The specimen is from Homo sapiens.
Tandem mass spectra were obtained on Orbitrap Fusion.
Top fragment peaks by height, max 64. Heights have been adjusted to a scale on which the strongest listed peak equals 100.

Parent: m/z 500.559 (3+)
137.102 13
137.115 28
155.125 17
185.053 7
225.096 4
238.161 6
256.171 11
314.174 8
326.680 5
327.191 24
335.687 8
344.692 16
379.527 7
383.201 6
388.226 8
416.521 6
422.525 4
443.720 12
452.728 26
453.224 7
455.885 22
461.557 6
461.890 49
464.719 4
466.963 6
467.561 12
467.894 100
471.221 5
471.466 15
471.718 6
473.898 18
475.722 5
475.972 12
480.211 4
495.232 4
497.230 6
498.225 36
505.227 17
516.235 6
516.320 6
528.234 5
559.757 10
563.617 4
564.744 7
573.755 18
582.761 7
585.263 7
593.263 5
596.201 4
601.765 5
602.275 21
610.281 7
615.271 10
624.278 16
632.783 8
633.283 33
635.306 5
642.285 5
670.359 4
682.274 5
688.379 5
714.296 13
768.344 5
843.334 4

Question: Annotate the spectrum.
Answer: 155.125: y1, 256.171: y2, 688.379: y5, 344.692: y5^2, 452.728: y7^2, 596.201: b4, 137.115: y1-H2O, 238.161: y2-H2O, 670.359: y5-H2O, 335.687: y5-H2O^2, 443.720: y7-H2O^2, 383.201: b3-H3PO4, 498.225: b4-H3PO4, 585.263: b5-H3PO4, 714.296: b6-H3PO4, 843.334: b7-H3PO4, 505.227: b8-H3PO4^2, 573.755: b9-H3PO4^2, 624.278: b10-H3PO4^2, 467.894: prec-H3PO4^3, 453.224: y7^2 iso1

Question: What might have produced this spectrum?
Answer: R[Label:13C(6)15N(4)]FS[Phospho]DSEER[Label:13C(6)15N(4)]HTK[Label:13C(6)15N(2)]
Assignment confidence: fairly high
Could also be: R[Label:13C(6)15N(4)]FSDS[Phospho]EER[Label:13C(6)15N(4)]HTK[Label:13C(6)15N(2)] [very low]
These differ only in where the modification sits.

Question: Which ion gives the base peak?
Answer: m/z 467.894 = prec-H3PO4^3; the whole peptide after loss of phosphoric acid.

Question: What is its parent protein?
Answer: NEDD4-binding protein 1 (N4BP1, O75113), residues 286 to 296.

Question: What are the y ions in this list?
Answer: y1, y2, y5 and y7.

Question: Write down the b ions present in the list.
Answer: b4.